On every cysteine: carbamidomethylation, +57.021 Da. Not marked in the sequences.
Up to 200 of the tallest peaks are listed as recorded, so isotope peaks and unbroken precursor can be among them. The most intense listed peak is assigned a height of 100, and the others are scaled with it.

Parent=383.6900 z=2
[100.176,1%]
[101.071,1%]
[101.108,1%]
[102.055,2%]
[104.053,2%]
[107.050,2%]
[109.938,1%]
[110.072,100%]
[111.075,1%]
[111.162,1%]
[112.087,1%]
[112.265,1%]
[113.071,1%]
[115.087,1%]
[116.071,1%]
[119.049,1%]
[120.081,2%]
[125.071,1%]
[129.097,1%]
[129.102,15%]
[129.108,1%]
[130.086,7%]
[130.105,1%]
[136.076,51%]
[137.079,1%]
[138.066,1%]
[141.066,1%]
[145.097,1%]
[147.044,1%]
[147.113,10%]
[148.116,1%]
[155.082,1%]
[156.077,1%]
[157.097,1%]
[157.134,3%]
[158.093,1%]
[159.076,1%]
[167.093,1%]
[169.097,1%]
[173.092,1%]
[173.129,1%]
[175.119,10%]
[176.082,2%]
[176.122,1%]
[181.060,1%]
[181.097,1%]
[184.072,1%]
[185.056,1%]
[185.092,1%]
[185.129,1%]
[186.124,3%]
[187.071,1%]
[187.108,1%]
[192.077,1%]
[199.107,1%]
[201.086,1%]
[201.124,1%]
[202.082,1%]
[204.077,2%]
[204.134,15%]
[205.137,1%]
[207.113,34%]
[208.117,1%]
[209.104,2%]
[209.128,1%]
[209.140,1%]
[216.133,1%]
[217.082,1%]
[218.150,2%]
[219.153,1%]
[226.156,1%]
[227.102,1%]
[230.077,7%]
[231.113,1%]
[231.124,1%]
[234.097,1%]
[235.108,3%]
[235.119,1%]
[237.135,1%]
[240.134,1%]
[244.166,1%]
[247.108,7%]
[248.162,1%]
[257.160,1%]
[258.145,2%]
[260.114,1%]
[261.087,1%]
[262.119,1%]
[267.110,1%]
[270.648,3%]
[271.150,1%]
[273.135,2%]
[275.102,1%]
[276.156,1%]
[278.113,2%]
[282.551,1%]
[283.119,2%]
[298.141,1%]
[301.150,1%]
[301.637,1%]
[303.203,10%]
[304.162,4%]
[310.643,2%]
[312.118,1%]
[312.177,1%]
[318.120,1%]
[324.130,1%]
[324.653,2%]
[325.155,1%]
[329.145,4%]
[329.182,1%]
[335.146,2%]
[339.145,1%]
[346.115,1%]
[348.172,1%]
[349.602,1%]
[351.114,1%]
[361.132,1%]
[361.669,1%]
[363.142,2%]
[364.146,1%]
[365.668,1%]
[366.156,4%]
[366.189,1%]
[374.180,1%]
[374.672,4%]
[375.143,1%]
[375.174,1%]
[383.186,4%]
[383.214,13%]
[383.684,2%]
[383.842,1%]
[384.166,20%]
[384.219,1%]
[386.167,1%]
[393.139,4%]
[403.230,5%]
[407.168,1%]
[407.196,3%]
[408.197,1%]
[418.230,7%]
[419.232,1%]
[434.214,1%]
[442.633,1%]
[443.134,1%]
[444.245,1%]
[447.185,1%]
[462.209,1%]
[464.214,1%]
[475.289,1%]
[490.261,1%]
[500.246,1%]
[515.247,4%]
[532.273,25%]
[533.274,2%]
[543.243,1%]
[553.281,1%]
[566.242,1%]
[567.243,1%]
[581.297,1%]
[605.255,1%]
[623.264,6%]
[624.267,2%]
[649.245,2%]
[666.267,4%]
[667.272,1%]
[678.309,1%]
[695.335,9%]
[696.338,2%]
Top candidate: AYNDVGK (prob. 99%)
Mods: none
Molecular formula: C33H51N9O12
Calculated monoisotopic mass: 765.3657 Da
Precursor error: -0.4 ppm
Bond coverage: 6 of 6
Protein's organism: Homo sapiens
Order not fixed by the main ion series: none
Ions assigned:
  101.108 imm. K
  129.102 y1-H2O
  130.086 y1-NH3
  130.105 y1-H2O iso1
  136.076 imm. Y
  137.079 imm. Y iso1
  147.113 y1
  148.116 y1 iso1
  157.097 internal VG
  186.124 y2-H2O
  187.108 y2-NH3
  202.082 internal ND-CO
  204.134 y2
  205.137 y2 iso1
  207.113 a2
  208.117 a2 iso1
  230.077 internal ND
  235.108 b2
  278.113 internal YN
  303.203 y3
  329.145 internal NDV
  348.172 y6++
  386.167 internal NDVG
  393.139 internal YND
  418.230 y4
  419.232 y4 iso1
  515.247 y5-NH3
  532.273 y5
  533.274 y5 iso1
  678.309 y6-NH3
  695.335 y6
  696.338 y6 iso1

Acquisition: The sample material stems from Homo sapiens. Sample details: material: blood plasma; clinical group: obesity; extract: undepleted plasma digest. Protein digestion was performed with trypsin. Fragmentation by HCD.